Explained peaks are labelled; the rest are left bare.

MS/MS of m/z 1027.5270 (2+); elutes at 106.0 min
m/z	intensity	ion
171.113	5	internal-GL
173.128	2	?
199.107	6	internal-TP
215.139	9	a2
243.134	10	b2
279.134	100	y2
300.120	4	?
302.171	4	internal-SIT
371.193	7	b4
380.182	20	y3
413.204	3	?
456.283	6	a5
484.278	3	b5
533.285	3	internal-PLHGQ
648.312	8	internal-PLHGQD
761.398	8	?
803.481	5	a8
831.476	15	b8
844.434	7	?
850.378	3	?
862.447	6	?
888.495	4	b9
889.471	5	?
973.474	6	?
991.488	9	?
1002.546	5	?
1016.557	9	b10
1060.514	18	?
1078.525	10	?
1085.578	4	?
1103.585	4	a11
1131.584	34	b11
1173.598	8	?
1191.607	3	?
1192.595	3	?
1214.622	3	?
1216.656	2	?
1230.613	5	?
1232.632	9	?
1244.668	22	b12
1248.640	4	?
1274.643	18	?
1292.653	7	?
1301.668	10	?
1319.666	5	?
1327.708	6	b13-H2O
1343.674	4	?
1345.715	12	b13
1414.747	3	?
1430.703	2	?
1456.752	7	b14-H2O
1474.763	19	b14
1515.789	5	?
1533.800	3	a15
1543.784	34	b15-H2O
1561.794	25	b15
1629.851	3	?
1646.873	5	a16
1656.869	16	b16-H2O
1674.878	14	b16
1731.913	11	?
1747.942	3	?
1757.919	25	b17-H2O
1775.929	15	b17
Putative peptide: LEAGLPLHGQDLTESITPY (0.99)
Chemical formula: C92H144N22O31; Bonds covered: 13 of 18; Source protein: Aminomethyltransferase (gcvT, P64224); Position in protein: 233-251; Neutral mass: 2053.039 Da; Cleavage: one end was not made by the enzyme; Stretches of unproven order: L1-E2, A3-G4, P6-H8, P18-Y19

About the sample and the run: Taxonomy: Staphylococcus aureus. The study asks how Staphylococcus aureus maintains population fitness in stationary phase after growth with excess glucose, proposing that acetate-induced protein damage triggers ClpXP-dependent cell death by degrading antioxidant capacity. Proteomes of a clpP mutant and wild type were compared in stationary phase, with three biological replicates per group. enzyme=trypsin. The instrument was Orbitrap Fusion Lumos.